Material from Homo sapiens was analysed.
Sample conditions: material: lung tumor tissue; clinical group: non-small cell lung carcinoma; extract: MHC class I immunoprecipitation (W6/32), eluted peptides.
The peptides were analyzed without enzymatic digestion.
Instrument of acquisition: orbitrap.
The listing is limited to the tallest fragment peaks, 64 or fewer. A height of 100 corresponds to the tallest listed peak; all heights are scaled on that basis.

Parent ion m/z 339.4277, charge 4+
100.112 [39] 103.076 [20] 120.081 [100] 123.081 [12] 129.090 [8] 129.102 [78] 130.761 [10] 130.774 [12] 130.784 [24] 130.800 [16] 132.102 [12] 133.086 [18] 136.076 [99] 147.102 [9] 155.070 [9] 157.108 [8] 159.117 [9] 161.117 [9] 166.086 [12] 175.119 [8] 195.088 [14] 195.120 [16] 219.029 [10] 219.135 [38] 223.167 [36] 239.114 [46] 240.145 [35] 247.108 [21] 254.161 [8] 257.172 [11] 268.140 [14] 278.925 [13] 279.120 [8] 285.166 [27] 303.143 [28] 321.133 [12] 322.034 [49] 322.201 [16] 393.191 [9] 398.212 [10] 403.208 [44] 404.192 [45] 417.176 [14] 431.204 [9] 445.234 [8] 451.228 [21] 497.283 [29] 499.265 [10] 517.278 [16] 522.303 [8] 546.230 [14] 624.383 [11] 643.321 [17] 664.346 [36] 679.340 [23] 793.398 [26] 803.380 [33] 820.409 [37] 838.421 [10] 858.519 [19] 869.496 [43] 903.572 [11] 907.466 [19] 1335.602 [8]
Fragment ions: y1 +F (166.086), y2 +H (303.143), y3 +T (404.192), y4 +L (517.278), y5 +F (664.346), y7 +DK (907.466), b2 +RQ (285.166), b6 (838.421), y4-H2O (499.265), y7-H2O++ (445.234), b2-NH3 (268.140), b3-NH3 (431.204), b4-NH3 (546.230), b6-H2O (820.409), a2 (257.172), immonium F (120.081), immonium Y (136.076)
Call: RQYDKFLTHF
Posterior probability: 0.99
Could also be: none close
Mods: none | Formula: C64H91N17O16 | Calculated monoisotopic mass: 1353.6830 Da | Backbone bonds with an ion: 7 of 9 | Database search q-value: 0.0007 | Source protein: F-box only protein 33 (FBXO33, Q7Z6M2) | Protein positions: 416-425 | Taxon: Homo sapiens | Observed mass: 1353.682 Da | Order taken from the database: R1-Q2, D4-K5